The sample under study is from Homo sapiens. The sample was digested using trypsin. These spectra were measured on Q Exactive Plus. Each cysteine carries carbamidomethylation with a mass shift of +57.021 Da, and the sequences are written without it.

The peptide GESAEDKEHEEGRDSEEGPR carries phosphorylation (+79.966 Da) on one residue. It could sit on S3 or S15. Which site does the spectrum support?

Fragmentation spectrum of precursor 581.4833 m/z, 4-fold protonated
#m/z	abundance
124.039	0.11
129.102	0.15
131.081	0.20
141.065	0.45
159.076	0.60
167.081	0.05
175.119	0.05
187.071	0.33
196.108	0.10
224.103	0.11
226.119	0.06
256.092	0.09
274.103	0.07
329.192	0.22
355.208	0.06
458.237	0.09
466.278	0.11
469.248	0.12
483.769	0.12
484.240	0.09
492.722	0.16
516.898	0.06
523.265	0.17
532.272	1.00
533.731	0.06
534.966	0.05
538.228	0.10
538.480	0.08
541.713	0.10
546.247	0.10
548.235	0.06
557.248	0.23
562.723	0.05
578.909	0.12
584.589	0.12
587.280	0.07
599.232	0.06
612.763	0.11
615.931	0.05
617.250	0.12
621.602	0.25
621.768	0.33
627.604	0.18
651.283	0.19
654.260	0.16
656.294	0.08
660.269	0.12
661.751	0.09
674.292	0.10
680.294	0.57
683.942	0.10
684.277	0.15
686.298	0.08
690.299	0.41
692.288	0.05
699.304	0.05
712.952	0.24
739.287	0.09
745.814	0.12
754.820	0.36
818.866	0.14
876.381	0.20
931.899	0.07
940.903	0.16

Assigned site S15: GESAEDKEHEEGRDS(+79.97)EEGPR. With the modification on S15 there is a fit to y14^3 at 578.909, y15^3 at 617.250 and y16^3 at 660.269; with it on S3 there is not.

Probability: 0.99
Interpreted peaks:
159.076 a2
690.299 y12-H3PO4^2
754.820 y13-H3PO4^2
621.768 y11-H3PO4^2
187.071 b2
712.952 y18^3
557.248 y10-H3PO4^2
329.192 y3
876.381 y15-H3PO4^2
940.903 y16-H3PO4^2
684.277 y17^3 13C
818.866 y14-H3PO4^2
660.269 y16^3
578.909 y14^3
617.250 y15^3
541.713 y9^2
683.942 y17^3
739.287 y12^2
458.237 y4
256.092 b3-H2O
661.751 y11-H2O^2
656.294 y6-H3PO4
274.103 b3
587.280 y5
175.119 y1
534.966 y18^4